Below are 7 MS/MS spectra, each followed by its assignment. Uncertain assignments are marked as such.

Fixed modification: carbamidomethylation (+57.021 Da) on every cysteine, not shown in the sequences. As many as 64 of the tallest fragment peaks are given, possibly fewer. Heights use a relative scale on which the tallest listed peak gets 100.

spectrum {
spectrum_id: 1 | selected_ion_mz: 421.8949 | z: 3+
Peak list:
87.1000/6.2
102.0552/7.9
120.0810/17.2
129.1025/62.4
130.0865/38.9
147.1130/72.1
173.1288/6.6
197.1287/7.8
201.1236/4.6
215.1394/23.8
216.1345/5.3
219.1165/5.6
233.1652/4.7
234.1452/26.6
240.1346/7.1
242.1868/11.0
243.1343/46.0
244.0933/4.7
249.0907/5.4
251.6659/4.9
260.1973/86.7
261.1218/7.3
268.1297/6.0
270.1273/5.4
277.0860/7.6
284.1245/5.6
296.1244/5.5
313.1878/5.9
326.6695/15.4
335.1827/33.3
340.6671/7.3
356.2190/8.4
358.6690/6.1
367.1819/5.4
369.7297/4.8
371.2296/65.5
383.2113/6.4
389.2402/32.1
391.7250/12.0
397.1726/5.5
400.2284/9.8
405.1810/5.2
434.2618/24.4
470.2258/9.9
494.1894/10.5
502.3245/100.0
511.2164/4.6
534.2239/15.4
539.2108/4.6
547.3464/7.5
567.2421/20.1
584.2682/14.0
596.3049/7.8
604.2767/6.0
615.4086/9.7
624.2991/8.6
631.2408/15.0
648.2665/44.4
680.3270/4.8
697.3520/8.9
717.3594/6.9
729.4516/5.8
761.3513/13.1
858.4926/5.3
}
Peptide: M(+15.99)EKENILEIK picked at isotope +1
Est. probability: 0.99
Lower-ranked matches: n/a
Modifications: oxidation on M1
Chemical formula: C54H95N13O19S
Assignments: Imm-E = 102.06 | y_1-H2O+ = 129.10 | y_1-NH3+ = 130.09 | y_1+ = 147.11 | int LE-CO = 215.14 | y_2-H2O+ = 242.19 | int LE = 243.13 | int EN = 244.09 | a_2+ = 249.09 | y_4++ = 251.67 | y_2+ = 260.20 | b_2+ = 277.09 | int ILE = 356.22 | y_3-H2O+ = 371.23 | y_3+ = 389.24 | precursor-CH4SO+++ = 400.23 | b_3+ = 405.18 | b_4-CH4SO+ = 470.23 | y_4+ = 502.32 | b_4+ = 534.22 | b_5-CH4SO+ = 584.27 | y_5+ = 615.41 | b_5-NH3+ = 631.24 | b_5+ = 648.27 | b_6-CH4SO+ = 697.35 | y_6+ = 729.45 | b_6+ = 761.35 | y_7+ = 858.49

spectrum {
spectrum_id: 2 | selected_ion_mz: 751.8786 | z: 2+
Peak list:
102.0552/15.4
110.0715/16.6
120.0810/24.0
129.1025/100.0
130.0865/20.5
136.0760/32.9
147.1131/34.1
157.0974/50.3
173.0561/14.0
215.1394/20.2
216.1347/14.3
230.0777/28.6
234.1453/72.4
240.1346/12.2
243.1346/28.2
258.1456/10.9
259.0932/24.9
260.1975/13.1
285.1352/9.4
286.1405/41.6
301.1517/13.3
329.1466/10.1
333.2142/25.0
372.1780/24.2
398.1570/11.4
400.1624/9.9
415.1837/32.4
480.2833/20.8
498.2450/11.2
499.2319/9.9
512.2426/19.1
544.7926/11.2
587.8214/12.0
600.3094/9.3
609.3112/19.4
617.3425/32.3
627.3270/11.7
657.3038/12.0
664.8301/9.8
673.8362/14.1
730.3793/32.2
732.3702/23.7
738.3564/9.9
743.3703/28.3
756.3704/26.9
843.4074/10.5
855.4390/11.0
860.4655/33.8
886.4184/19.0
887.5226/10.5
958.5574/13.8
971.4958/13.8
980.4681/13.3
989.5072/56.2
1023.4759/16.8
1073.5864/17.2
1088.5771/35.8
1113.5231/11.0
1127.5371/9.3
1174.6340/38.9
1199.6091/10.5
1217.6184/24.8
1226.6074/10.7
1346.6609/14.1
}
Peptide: (+42.01)-LEEVEKDHFVSK picked at isotope +1
Est. probability: 0.90
Lower-ranked matches: n/a
Modifications: acetylation on the N-terminus
Chemical formula: C67H104N16O23
Assignments: Imm-E = 102.06 | Imm-H = 110.07 | Imm-F = 120.08 | y_1-H2O+ = 129.10 | y_1-NH3+ = 130.09 | y_1+ = 147.11 | y_2-H2O+ = 216.13 | y_2+ = 234.15 | y_3+ = 333.21 | int DHF = 400.16 | y_4+ = 480.28 | int DHFV = 499.23 | y_9++ = 544.79 | y_10++ = 609.31 | y_5+ = 617.34 | y_11-H2O++ = 664.83 | y_11++ = 673.84 | y_6+ = 732.37 | y_7+ = 860.47 | y_8-H2O+ = 971.50 | y_8+ = 989.51 | y_9+ = 1088.58 | y_10-H2O+ = 1199.61 | y_10+ = 1217.62 | y_11+ = 1346.66

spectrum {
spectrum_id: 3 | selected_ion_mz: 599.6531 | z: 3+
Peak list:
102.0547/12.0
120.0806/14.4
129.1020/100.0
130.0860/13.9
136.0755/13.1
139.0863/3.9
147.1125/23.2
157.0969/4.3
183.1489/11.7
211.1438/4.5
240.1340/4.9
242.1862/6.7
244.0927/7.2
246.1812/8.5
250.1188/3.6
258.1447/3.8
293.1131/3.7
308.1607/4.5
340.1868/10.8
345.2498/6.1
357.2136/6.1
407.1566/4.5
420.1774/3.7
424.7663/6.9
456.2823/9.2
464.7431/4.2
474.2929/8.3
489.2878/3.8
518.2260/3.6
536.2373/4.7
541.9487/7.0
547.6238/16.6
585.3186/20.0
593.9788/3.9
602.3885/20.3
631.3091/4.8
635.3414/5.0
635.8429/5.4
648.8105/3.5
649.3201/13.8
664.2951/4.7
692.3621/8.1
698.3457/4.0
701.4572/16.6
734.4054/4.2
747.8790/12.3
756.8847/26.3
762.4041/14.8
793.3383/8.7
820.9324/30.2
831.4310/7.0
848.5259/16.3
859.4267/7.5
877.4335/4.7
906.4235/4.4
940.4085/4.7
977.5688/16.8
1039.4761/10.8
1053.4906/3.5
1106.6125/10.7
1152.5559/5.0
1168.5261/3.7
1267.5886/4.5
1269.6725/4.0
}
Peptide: (+42.01)-IKENYEEFVKEVVK picked at isotope +1
Est. probability: 0.99
Lower-ranked matches: n/a
Modifications: acetylation on the N-terminus
Chemical formula: C83H130N18O26
Assignments: Imm-E = 102.05 | Imm-F = 120.08 | y_1-H2O+ = 129.10 | y_1-NH3+ = 130.09 | Imm-Y = 136.08 | y_1+ = 147.11 | int KE-H2O = 240.13 | int EN = 244.09 | y_2+ = 246.18 | int KE = 258.14 | int YE = 293.11 | y_3+ = 345.25 | int VKE = 357.21 | int ENY = 407.16 | y_7++ = 424.77 | y_4-H2O+ = 456.28 | y_4+ = 474.29 | y_8++ = 489.29 | y_13+++ = 547.62 | y_5+ = 602.39 | y_10++ = 635.34 | y_10++ M+1 = 635.84 | y_11++ = 692.36 | y_6+ = 701.46 | y_12-H2O++ = 747.88 | y_12++ = 756.88 | y_13++ = 820.93 | y_7+ = 848.53 | y_8+ = 977.57 | y_9+ = 1106.61 | y_10+ = 1269.67

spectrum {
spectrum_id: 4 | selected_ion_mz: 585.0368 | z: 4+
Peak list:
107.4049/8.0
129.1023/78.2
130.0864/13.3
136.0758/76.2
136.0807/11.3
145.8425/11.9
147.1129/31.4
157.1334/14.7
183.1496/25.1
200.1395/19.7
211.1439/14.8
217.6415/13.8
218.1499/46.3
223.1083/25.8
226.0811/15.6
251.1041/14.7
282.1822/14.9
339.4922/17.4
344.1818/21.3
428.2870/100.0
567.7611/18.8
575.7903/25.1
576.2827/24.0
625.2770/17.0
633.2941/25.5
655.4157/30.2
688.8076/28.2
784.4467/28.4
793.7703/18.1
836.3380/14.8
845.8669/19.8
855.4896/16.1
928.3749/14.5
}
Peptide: unknown

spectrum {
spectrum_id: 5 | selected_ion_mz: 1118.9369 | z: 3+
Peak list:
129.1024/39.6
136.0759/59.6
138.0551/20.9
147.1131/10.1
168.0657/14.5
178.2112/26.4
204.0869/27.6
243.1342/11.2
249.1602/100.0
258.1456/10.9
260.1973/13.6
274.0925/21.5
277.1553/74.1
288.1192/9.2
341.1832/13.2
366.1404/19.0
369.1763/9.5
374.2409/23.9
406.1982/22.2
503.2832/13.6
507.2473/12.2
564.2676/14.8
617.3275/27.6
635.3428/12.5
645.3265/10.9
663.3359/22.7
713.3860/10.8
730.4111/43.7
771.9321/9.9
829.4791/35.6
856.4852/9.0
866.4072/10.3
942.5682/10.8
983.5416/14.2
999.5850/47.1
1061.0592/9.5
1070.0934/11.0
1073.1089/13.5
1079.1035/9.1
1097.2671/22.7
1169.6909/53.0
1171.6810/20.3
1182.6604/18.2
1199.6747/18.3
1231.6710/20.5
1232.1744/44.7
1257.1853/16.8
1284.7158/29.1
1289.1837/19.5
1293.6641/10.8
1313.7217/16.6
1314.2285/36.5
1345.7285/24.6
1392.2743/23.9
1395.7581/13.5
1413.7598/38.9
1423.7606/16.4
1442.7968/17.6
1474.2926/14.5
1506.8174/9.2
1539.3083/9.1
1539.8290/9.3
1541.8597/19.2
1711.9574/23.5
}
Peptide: YLETGVLDGGKTM(+15.99)FLGLKEDGLGLVLNENLK picked at isotope +2
Est. probability: 0.99
Lower-ranked matches: n/a
Modifications: oxidation on M13
Chemical formula: C150H246N36O48S
Assignments: y_1-H2O+ = 129.10 | Imm-Y = 136.08 | y_1+ = 147.11 | int LE = 243.13 | a_2+ = 249.16 | int KE = 258.15 | y_2+ = 260.20 | b_2+ = 277.16 | int ETG = 288.12 | y_3+ = 374.24 | b_3+ = 406.20 | y_4+ = 503.28 | b_4+ = 507.25 | b_5+ = 564.27 | y_5+ = 617.33 | a_6+ = 635.34 | b_6-H2O+ = 645.33 | b_6+ = 663.34 | y_6-NH3+ = 713.39 | y_6+ = 730.41 | y_7+ = 829.48 | y_16++ = 856.49 | y_8+ = 942.57 | y_9+ = 999.59 | y_11+ = 1169.69 | y_23-CH4SO++ = 1199.67 | y_23++ = 1231.67 | y_23++ M+1 = 1232.17 | y_24-CH4SO++ = 1257.19 | y_12+ = 1284.72 | y_24++ = 1289.18 | y_25-CH4SO++ = 1313.72 | y_25-CH4SO++ M+1 = 1314.23 | y_25++ = 1345.73 | y_13-H2O+ = 1395.76 | y_13+ = 1413.76 | y_27++ = 1423.76 | y_28++ = 1474.29 | y_14+ = 1541.86 | y_16+ = 1711.96

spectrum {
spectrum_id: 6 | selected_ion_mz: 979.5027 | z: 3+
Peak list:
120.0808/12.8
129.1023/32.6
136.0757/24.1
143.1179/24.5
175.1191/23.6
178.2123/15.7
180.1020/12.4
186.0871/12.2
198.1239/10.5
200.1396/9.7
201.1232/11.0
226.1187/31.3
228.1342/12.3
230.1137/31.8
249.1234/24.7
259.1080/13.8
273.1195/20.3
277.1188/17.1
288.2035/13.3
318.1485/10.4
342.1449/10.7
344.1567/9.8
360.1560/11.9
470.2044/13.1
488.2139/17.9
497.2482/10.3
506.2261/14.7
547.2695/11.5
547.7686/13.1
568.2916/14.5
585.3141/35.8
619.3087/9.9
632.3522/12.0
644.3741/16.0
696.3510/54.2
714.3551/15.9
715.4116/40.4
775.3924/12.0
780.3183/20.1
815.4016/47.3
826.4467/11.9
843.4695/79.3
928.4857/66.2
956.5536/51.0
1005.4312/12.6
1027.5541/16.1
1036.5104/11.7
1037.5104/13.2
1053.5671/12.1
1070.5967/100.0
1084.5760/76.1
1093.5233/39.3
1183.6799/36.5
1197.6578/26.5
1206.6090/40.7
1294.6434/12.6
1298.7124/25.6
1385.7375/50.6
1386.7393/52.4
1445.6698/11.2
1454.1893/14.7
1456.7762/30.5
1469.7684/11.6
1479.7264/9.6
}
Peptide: (+42.01)-IM(+15.99)IHQPW(+15.99)GGISGQASDINIQANEILR picked at isotope +1
Est. probability: 0.98
Lower-ranked matches: n/a
Modifications: acetylation on the N-terminus, oxidation on M2 and oxidation on W7
Chemical formula: C127H203N37O41S
Assignments: y_1+ = 175.12 | int GGI = 228.13 | int SGQ = 273.12 | y_2+ = 288.20 | int SGQA = 344.16 | y_5+ = 644.37 | y_6+ = 715.41 | y_7-NH3+ = 826.45 | y_7+ = 843.47 | y_8+ = 956.55 | y_9-NH3+ = 1053.57 | y_9+ = 1070.60 | y_10+ = 1183.68 | y_11+ = 1298.71 | y_12+ = 1385.74 | y_12+ M+1 = 1386.74 | y_13+ = 1456.78

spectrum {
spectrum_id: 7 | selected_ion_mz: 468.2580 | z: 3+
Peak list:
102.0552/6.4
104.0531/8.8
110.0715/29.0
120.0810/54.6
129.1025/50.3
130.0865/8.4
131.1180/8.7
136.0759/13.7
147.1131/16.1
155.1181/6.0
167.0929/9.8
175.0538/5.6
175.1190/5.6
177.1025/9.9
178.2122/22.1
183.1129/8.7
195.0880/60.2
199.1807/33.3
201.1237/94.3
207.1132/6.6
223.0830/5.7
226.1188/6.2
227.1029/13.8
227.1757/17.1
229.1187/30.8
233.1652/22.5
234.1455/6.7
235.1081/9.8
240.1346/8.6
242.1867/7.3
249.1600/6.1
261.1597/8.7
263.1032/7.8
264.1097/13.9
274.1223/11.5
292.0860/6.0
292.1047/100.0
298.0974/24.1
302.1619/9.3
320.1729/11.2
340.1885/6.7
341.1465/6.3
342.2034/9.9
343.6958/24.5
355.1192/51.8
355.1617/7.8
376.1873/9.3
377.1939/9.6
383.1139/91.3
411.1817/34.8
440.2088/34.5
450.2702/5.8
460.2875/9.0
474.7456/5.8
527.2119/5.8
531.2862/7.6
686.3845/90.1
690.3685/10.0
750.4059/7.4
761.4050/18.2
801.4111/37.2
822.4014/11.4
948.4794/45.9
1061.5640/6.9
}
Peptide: N(+0.98)LILFDPENAKK
Est. probability: 0.99
Lower-ranked matches: n/a
Modifications: deamidation on N1
Chemical formula: C64H103N15O20
Mass error: +1.3 ppm
Assignments: Imm-E = 102.06 | Imm-F = 120.08 | y_1-H2O+ = 129.10 | y_1-NH3+ = 130.09 | y_1+ = 147.11 | a_2+ = 201.12 | b_2+ = 229.12 | int PEN = 341.15 | b_3+ = 342.20 | y_6++ = 343.70 | int LFD = 376.19 | y_4+ = 460.29 | y_8++ = 474.75 | y_9++ = 531.29 | y_6+ = 686.38 | y_7+ = 801.41 | y_8+ = 948.48 | y_9+ = 1061.56

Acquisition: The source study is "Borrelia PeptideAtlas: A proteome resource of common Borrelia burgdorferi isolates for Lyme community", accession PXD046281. Taxonomy: Borreliella burgdorferi.